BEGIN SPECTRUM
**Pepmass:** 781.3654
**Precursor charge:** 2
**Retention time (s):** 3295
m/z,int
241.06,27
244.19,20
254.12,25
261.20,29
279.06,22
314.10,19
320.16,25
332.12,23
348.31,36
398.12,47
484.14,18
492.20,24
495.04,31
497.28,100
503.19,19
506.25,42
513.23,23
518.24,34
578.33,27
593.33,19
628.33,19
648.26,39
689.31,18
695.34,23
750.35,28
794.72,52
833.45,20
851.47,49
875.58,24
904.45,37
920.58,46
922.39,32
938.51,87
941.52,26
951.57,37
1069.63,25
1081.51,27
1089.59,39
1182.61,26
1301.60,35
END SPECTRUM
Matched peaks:
m/z 261.20: y2
m/z 398.12: y3
m/z 497.28: y4
m/z 851.47: y8
m/z 938.51: y9
m/z 1182.61: y11
m/z 495.04: b4
m/z 1301.60: b12
m/z 244.19: y2-NH3
m/z 593.33: y5-NH3
m/z 833.45: y8-H2O
m/z 750.35: b7-H2O
Match: SEYDESGPSIVHNK
Confidence in the match: 99%
Molecular formula: C66H100N18O26
Monoisotopic mass: 1560.7056 Da
Precursor error: +6.8 ppm
Bonds covered: 7 of 13
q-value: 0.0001
Observed mass: 1560.716 Da
Order not shown by the fragments: S1-Y3, G7-I10, N13-K14

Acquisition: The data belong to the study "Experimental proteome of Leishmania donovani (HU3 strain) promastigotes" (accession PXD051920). Species: Leishmania donovani. Deep proteome profiling of Leishmania donovani HU3 promastigotes used for proteogenomic re-annotation of the genome, including new protein-coding genes, N-terminal extensions and post-translational modifications. A single cultured sample was digested by different procedures (S-Trap or in-gel, trypsin or chymotrypsin) and analysed by LC-MS/MS; there are no experimental groups. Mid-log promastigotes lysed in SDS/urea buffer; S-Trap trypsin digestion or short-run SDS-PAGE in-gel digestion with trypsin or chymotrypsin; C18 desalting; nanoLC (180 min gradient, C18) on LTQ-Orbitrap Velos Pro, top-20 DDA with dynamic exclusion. Sample details: strain: HU3; material: promastigote cells; time: mid-logarithmic growth phase; medium: RPMI with 10% fetal bovine serum and hemin. The digest was prepared with trypsin. Which instrument? LTQ Orbitrap Velos. Fragment m/z values are accurate only to about 0.5.